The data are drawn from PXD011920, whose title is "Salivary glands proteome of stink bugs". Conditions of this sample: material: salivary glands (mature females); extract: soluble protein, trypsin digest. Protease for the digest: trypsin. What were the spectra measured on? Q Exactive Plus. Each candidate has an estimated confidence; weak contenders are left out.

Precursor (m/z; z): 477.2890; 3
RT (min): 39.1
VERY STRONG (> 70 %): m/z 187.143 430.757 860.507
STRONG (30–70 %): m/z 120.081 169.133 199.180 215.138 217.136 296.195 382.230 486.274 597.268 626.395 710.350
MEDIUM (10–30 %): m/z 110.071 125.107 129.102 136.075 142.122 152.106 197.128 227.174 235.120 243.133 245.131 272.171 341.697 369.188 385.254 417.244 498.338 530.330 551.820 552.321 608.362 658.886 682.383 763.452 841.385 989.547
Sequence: LTLLEPHQLLPR
Match confidence: secure
Mods: none | Elemental formula: C66H112N18O17 | Monoisotopic mass: 1428.8453 Da | Precursor mass error: -0.1 ppm | Share of listed intensity explained: 60% | Cleavages seen: 10 of 11 | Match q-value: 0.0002 | Observed mass: 1428.845 Da | Residues the ladder does not order: P11-R12
Ions assigned:
110.071 imm H
187.143 a2
197.128 b2-H2O
199.180 int(LL-CO)
215.138 b2
227.174 int(LL)
235.120 int(PH)
243.133 int(LE)
272.171 y2
382.230 y6²⁺
385.254 y3
430.757 y7²⁺
486.274 y8-H2O²⁺
498.338 y4
551.820 y9²⁺
552.321 y9²⁺ 13C
608.362 y10²⁺
626.395 y5
658.886 y11²⁺
763.452 y6
860.507 y7
989.547 y8